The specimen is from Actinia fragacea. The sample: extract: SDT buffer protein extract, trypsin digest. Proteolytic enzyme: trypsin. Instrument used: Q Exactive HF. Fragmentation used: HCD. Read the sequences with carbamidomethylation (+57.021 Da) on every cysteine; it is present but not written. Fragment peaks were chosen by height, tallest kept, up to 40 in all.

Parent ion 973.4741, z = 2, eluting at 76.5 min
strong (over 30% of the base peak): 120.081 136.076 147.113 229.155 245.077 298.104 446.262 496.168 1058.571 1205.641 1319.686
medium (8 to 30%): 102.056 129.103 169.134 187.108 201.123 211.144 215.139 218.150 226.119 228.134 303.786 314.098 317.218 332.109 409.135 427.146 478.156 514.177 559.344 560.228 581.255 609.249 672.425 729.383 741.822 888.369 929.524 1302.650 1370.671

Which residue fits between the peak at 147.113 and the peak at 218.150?
That is a gap of 71.037, so it matches alanine (A) (residue mass 71.037).

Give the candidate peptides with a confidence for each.
(pyro)-QADESLNFEEQILEVAK 99%

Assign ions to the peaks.
y1	147.113
y2	218.150
y3	317.218
y4	446.262
y5	559.344
y6	672.425
y8	929.524
y9	1058.571
y10	1205.641
y11	1319.686
b3	298.104
b4	427.146
b5	514.177
b8	888.369
y1-H2O	129.103
y2-NH3	201.123
y11-NH3	1302.650
b4-H2O	409.135
b5-H2O	496.168
b6-H2O	609.249
int. LN	228.134
int. DE	245.077
int. DES-H2O	314.098
int. DES	332.109
imm. E	102.056
imm. F	120.081

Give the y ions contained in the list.
y1, y2, y3, y4, y5, y6, y8, y9, y10 and y11.